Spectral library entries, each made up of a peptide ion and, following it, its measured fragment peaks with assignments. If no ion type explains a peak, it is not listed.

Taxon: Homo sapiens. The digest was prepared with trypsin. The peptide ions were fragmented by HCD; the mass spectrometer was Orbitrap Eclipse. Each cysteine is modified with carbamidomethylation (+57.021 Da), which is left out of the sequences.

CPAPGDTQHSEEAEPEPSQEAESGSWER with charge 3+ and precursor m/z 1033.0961
175.119	10 "y1"
199.108	12 "int. EP-CO"
227.103	21 "int. EP"
258.092	16 "b2"
329.128	100 "b3"
442.194	9 "int. EPSQ"
634.298	15 "y5"
655.256	13 "b12++"
681.802	56 "y12++"
690.771	15 "b13++"
721.323	29 "y6"
755.299	41 "b14++"
794.846	38 "y14++"
850.366	18 "y7"
868.363	14 "b16++"
921.409	39 "y8"
1050.449	34 "y9"
1178.510	10 "y10"
1265.530	19 "y11"
1362.587	94 "y12"
1491.615	12 "y13"
1492.577	15 "b14-NH3"
1509.576	41 "b14"
1588.679	76 "y14"
Match confidence: near certain

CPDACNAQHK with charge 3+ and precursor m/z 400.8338
129.101	46 "y1-H2O"
130.085	23 "y1-NH3"
133.042	100 "a1"
147.111	22 "y1"
266.163	33 "y2-H2O"
284.171	46 "y2"
373.118	69 "b3"
394.217	24 "y3-H2O"
395.206	36 "y3-NH3"
412.230	16 "y3"
444.157	53 "b4"
483.266	47 "y4"
580.283	32 "y5-NH3"
597.314	19 "y5"
828.385	22 "y7"
943.404	26 "y8"
Match confidence: near certain

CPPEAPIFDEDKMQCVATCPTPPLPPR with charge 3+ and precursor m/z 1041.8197
133.042	42 "a1"
175.119	17 "y1"
227.102	41 "int. PE"
230.095	48 "a2"
258.090	20 "b2"
298.139	50 "int. PEA"
352.198	23 "y3-NH3"
355.146	25 "b3"
369.224	68 "y3"
395.191	24 "int. PPEA"
473.236	17 "int. PIFD"
484.185	28 "b4"
555.223	42 "b5"
579.360	18 "y5"
676.413	82 "y6"
874.515	100 "y8"
1034.547	44 "y9"
1135.584	58 "y10"
1206.620	77 "y11"
1305.679	32 "y12"
1465.728	36 "y13"
1466.730	37 "y13 isotope"
1593.780	29 "y14"
1724.818	17 "y15"
Match confidence: near certain